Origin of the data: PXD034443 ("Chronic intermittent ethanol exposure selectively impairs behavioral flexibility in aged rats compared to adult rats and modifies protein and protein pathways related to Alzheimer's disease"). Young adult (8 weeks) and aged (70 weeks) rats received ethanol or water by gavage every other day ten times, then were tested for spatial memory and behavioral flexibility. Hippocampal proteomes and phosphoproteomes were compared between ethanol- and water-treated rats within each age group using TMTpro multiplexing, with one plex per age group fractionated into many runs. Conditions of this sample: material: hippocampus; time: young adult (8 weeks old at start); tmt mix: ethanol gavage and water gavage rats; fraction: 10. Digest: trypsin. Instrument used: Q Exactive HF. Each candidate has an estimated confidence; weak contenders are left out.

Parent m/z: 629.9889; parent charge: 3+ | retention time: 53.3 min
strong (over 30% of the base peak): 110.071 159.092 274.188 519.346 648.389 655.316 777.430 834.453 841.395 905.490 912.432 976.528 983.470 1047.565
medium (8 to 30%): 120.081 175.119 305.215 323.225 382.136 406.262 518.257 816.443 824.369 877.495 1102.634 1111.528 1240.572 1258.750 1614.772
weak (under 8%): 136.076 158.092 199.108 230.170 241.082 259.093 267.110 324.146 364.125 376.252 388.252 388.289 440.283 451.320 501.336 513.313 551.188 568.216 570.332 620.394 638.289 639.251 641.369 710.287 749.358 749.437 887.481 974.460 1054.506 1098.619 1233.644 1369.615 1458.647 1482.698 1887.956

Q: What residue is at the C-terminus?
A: R, arginine.

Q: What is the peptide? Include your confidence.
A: (tmtpro)-TLEEGAAAWHEDVR
Confidence: almost certain

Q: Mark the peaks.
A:
- 175.119: y1
- 274.188: y2
- 518.257: y4
- 655.316: y5
- 841.395: y6
- 912.432: y7
- 983.470: y8
- 1054.506: y9
- 1111.528: y10
- 1240.572: y11
- 1369.615: y12
- 1482.698: y13
- 406.262: b1
- 519.346: b2
- 648.389: b3
- 777.430: b4
- 834.453: b5
- 905.490: b6
- 976.528: b7
- 1047.565: b8
- 1233.644: b9
- 1614.772: b12
- 158.092: y1-NH3
- 638.289: y5-NH3
- 824.369: y6-NH3
- 501.336: b2-H2O
- 816.443: b5-H2O
- 887.481: b6-H2O
- 620.394: a3
- 749.437: a4
- 877.495: a6
- 1887.956: precursor
- 241.082: int. EE-H2O
- 259.093: int. EE
- 267.110: int. HE
- 324.146: int. WH
- 364.125: int. HED-H2O
- 382.136: int. HED
- 568.216: int. WHED
- 110.071: immonium H
- 159.092: immonium W
- 305.215: intact tag